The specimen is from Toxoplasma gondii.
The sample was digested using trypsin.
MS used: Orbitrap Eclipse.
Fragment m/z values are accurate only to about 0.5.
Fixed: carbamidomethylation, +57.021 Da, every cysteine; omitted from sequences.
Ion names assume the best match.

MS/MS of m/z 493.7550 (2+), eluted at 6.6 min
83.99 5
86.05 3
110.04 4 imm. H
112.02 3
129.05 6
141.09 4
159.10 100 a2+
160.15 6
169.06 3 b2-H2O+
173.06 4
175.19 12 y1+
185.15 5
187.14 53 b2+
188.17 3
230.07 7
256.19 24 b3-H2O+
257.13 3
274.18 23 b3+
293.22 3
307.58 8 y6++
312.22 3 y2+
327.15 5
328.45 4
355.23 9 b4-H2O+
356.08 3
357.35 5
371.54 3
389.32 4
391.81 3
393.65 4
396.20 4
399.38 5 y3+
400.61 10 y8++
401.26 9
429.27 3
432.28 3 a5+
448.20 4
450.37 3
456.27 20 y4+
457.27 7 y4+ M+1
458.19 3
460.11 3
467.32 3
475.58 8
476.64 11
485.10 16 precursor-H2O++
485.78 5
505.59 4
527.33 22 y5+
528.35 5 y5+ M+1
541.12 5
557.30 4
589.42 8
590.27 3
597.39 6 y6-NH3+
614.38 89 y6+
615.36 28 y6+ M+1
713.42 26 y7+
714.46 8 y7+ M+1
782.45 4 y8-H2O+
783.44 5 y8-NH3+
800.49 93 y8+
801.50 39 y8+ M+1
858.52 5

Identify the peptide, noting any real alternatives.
{"SVSVSAGSHR": 0.99}

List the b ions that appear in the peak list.
b2 and b3.

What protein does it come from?
Bax inhibitor 1, related protein (TGME49_255895, S8F3E8), residues 286 to 295.